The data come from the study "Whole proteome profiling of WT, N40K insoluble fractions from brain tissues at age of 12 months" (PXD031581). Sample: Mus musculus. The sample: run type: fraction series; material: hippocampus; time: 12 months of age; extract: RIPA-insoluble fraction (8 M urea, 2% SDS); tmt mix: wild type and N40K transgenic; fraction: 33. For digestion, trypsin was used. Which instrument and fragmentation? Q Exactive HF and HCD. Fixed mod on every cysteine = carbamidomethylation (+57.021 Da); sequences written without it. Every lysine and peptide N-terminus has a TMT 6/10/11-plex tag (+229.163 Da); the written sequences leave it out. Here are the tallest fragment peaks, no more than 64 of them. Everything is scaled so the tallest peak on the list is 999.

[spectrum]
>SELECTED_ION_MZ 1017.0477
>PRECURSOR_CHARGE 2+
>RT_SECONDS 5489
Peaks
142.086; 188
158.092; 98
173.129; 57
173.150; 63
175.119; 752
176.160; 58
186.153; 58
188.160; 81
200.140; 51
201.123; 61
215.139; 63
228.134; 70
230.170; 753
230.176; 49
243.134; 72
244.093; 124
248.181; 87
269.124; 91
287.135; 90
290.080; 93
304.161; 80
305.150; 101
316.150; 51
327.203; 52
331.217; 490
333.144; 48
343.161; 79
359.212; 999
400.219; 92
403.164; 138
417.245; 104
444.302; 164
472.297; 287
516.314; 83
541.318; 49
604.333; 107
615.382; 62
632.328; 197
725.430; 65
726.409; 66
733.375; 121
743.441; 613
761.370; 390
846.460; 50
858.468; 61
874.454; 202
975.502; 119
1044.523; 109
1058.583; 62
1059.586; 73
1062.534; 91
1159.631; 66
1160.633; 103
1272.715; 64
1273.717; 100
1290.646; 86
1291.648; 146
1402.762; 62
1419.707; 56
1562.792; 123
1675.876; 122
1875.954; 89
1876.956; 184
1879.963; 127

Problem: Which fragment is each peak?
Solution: y1-17 158.092, int SI-28 173.129, y1 175.119, int QV-28 200.140, int SI 201.123, int LT 215.139, int QV 228.134, intact tag 230.170, int EL 243.134, int DQ 244.093, y2-17 287.135, int CE 290.080, y2 304.161, int SID 316.150, int QVV 327.203, a1 331.217, int DQV 343.161, b1 359.212, y3-17 400.219, int ICE 403.164, y3 417.245, a2 444.302, b2 472.297, y4 516.314, a3 604.333, y5 615.382, b3 632.328, y6-18 725.430, y6-17 726.409, a4 733.375, y6 743.441, b4 761.370, a5 846.460, y7 858.468, b5 874.454, b6 975.502, b7-18 1044.523, y9 1058.583, y9 iso1 1059.586, b7 1062.534, y10 1159.631, y11 1272.715, b9 1290.646

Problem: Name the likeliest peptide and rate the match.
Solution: EICELTSIDQVVLER
Match confidence: 99%
Other possibilities: nothing close

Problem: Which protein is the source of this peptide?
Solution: Unconventional myosin-Ib (Myo1b, P46735), residues 308 to 322.

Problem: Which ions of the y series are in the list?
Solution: y1, y2, y3, y4, y5, y6, y7, y9, y10 and y11.